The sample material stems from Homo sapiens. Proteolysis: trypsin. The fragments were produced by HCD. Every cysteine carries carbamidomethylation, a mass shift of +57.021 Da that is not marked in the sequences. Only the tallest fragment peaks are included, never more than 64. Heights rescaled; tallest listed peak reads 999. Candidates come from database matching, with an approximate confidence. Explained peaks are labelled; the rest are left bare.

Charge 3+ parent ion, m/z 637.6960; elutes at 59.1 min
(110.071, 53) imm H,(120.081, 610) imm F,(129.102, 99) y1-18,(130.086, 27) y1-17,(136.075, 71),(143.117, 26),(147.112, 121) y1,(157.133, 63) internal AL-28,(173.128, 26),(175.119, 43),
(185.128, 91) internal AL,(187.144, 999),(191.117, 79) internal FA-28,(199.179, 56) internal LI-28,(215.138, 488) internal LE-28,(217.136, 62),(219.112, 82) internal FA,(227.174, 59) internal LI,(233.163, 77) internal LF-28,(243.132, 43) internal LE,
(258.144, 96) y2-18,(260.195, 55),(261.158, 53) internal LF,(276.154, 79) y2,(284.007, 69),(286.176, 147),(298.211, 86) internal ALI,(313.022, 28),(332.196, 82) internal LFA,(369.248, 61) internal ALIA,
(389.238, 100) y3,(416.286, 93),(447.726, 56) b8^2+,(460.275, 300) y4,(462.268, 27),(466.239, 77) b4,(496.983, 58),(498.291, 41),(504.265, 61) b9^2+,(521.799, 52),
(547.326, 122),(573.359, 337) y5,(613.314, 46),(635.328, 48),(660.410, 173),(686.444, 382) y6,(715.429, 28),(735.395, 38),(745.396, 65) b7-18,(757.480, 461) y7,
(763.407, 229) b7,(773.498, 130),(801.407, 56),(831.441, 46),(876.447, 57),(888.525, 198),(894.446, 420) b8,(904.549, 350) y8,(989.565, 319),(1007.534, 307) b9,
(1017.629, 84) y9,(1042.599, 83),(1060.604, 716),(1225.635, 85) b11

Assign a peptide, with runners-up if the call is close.
1. LQSHPTVMLFALIALEK (99%)

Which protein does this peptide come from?
RING finger and SPRY domain-containing protein 1 (RSPRY1, Q96DX4), residues 236 to 252.

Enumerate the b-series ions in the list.
b4, b7, b8, b9 and b11.

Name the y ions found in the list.
y1, y2, y3, y4, y5, y6, y7, y8 and y9.

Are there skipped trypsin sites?
No site was missed.